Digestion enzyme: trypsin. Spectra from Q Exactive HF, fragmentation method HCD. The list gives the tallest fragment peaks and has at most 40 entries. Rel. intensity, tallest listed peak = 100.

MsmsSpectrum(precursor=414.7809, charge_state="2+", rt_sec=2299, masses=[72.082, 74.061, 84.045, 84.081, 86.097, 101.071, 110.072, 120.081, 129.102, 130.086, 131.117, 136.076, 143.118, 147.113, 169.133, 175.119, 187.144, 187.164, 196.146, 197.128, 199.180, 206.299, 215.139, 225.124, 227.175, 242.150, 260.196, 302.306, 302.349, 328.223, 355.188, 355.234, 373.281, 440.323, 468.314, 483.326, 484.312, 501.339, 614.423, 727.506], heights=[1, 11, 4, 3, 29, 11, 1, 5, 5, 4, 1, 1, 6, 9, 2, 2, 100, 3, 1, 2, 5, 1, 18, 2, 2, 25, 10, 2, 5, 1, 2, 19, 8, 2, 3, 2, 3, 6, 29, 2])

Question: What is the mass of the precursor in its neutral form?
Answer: (m/z − 1.00728) × 2 = 827.547 Da.

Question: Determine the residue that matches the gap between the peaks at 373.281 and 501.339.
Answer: The gap equals 128.058 and corresponds to glutamine (Q), which has a residue mass of 128.059.

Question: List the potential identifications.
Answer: TLLQIIK [99%]

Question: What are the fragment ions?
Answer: 147.113 (y1), 260.196 (y2), 373.281 (y3), 501.339 (y4), 614.423 (y5), 727.506 (y6), 215.139 (b2), 328.223 (b3), 129.102 (y1-H2O), 130.086 (y1-NH3), 483.326 (y4-H2O), 484.312 (y4-NH3), 197.128 (b2-H2O), 74.061 (a1), 187.144 (a2), 199.180 (internal-LL-CO), 227.175 (internal-LL), 242.150 (internal-LQ), 355.234 (internal-LLQ), 84.045 (Imm-Q-NH3), 84.081 (Imm-K-NH3), 86.097 (Imm-L/I), 101.071 (Imm-Q)